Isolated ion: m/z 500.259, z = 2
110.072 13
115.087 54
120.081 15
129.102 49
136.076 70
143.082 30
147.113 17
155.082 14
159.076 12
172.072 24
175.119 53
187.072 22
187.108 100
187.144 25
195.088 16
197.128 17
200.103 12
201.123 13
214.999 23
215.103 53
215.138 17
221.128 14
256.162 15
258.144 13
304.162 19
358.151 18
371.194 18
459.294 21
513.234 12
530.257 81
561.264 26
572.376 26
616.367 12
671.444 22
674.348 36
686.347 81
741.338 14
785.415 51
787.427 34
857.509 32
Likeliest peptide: DVVGVPEER
Posterior probability: 0.99
Mods: none | Calculated mass: 998.5033 Da | Bond coverage: 6 of 8 | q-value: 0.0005 | Protein match: Probable alanine--tRNA ligase, chloroplastic (LOC100822003, I1GZC4) | Protein positions: 207-215 | Organism: Brachypodium distachyon | Neutral mass: 998.503 Da
Fragment matches: 175.119 is y1 | 187.108 is a2 | 215.103 is b2 | 304.162 is y2 | 371.194 is b4 | 513.234 is y4-NH3 | 530.257 is y4 | 686.347 is y6 | 785.415 is y7

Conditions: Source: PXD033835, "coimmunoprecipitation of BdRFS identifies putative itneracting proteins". Source organism: Brachypodium distachyon. Sample conditions: material: leaf; health: healthy; extract: co-immunoprecipitation eluate, in-gel trypsin digest. Protease for the digest: trypsin. Instrument = Q Exactive HF. Fragment m/z values are singly charged equivalents where a charge could be assigned, and as recorded otherwise.